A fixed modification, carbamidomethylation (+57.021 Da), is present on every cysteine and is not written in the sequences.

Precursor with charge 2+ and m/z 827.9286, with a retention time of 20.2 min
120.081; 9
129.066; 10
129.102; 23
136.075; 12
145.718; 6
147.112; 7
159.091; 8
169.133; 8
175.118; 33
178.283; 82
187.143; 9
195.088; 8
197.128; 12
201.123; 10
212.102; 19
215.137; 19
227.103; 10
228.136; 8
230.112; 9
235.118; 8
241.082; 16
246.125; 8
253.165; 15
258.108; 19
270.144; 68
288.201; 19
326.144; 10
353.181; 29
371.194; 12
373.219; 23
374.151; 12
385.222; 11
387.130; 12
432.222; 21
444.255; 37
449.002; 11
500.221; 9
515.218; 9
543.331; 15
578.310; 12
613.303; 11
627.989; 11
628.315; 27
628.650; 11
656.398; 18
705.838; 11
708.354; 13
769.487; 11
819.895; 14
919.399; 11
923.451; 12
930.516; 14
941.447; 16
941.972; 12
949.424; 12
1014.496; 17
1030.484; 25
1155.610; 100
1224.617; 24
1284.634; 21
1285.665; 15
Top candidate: ELQEPECIIVAPTR, firm, 98%
Modified residues: only the fixed ones | Molecular formula: C71H119N19O24S | Precursor mass error: +1.8 ppm | Matched intensity: 37% | Protein: ATP-dependent RNA helicase DDX4 (Ddx4, Q61496) | Protein positions: 335-348 | Neutral mass: 1653.843 Da | Residues whose order the peaks leave open: E1-Q3, P5-C7, P12-T13
Ion assignments: 175.118: y1 | 215.137: a2 | 270.144: internal-APT | 353.181: b3-H2O | 371.194: b3 | 373.219: y3 | 387.130: internal-PEC | 444.255: y4 | 543.331: y5 | 578.310: y10(2+) | 613.303: internal-PECII | 656.398: y6 | 769.487: y7 | 1155.610: y10

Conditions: Taxon: Mus musculus. Sample details: material: chromatoid body from testis; genotype: Smg6 germ-cell conditional knockout (Ngn3-Cre); extract: DDX4 immunoprecipitation (chromatoid body isolation). Peptides were generated by digestion with trypsin. Recorded with HCD fragmentation (instrument: LTQ Orbitrap Elite).